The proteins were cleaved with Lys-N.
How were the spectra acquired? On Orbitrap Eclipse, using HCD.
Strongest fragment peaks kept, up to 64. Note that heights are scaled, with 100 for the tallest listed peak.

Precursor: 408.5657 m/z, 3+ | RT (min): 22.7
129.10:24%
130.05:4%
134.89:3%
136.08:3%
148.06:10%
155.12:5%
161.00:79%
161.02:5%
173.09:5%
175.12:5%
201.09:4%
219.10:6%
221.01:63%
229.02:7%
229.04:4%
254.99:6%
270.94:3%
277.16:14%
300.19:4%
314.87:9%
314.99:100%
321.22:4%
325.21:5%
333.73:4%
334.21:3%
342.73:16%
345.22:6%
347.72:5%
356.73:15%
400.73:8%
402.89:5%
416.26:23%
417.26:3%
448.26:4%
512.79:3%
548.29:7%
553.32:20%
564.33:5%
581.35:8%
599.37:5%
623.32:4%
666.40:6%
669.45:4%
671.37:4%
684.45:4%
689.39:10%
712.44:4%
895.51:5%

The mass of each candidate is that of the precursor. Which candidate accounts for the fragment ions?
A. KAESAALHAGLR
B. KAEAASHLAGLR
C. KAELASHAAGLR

A; KAESAALHAGLR. Count the b and y ions that match: 11 for A, 8 for B and 7 for C.

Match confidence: 99%
What each peak is:
175.12  y1
277.16  y5 2+
345.22  y3
402.89  parent-NH3 3+
416.26  y4
448.26  y9 2+
512.79  y10 2+
548.29  y11 2+
553.32  y5
666.40  y6
671.37  b7
895.51  y9